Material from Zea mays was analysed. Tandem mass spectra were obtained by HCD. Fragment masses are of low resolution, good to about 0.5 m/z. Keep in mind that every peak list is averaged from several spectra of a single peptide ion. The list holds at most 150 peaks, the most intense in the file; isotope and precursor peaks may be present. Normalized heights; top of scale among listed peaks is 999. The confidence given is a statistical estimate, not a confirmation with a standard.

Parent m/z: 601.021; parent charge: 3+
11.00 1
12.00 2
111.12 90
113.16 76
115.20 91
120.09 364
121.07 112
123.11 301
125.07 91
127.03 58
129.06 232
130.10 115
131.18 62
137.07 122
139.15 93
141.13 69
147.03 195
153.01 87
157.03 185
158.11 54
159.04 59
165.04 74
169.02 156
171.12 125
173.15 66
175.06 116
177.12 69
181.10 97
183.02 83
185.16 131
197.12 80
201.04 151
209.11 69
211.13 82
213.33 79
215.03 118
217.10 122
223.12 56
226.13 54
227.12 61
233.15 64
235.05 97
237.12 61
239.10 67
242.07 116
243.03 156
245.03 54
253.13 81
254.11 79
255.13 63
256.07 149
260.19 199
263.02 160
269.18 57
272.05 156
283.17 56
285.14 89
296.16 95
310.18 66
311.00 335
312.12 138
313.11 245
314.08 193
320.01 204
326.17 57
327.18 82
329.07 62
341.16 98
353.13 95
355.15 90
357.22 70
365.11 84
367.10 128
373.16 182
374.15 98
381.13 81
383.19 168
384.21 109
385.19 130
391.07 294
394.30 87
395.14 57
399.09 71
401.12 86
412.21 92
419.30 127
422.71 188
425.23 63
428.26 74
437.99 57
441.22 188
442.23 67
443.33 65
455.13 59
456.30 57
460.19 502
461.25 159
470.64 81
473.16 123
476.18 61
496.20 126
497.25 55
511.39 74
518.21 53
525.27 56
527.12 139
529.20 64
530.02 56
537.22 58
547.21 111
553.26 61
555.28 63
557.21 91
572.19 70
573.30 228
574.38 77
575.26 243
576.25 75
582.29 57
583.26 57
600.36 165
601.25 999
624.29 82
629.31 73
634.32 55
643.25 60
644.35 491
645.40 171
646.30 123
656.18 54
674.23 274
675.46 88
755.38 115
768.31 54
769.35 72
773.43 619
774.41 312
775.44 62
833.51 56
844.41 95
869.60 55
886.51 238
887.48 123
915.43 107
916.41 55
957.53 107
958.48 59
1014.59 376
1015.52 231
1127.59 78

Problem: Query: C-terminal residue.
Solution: Lysine, i.e. K.

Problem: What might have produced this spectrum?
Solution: FDGVVGVLGALEAISLLK (0.99)

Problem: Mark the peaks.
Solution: {"120.09": "imm(F)", "129.06": "y1-H2O", "147.03": "y1", "235.05": "a2", "242.07": "y2-H2O", "245.03": "b2-H2O", "260.19": "y2", "263.02": "b2", "320.01": "b3", "355.15": "y3-H2O", "373.16": "y3", "401.12": "b4-H2O", "422.71": "b9++", "460.19": "y4", "461.25": "y4 isotope", "518.21": "b5", "557.21": "b6-H2O", "573.30": "y5", "574.38": "y5 isotope", "575.26": "b6", "576.25": "b6 isotope", "644.35": "y6", "645.40": "y6 isotope", "674.23": "b7", "755.38": "y7-H2O", "769.35": "b8-H2O", "773.43": "y7", "774.41": "y7 isotope", "844.41": "b9", "886.51": "y8", "887.48": "y8 isotope", "915.43": "b10", "916.41": "b10 isotope", "957.53": "y9", "958.48": "y9 isotope", "1014.59": "y10", "1015.52": "y10 isotope", "1127.59": "y11"}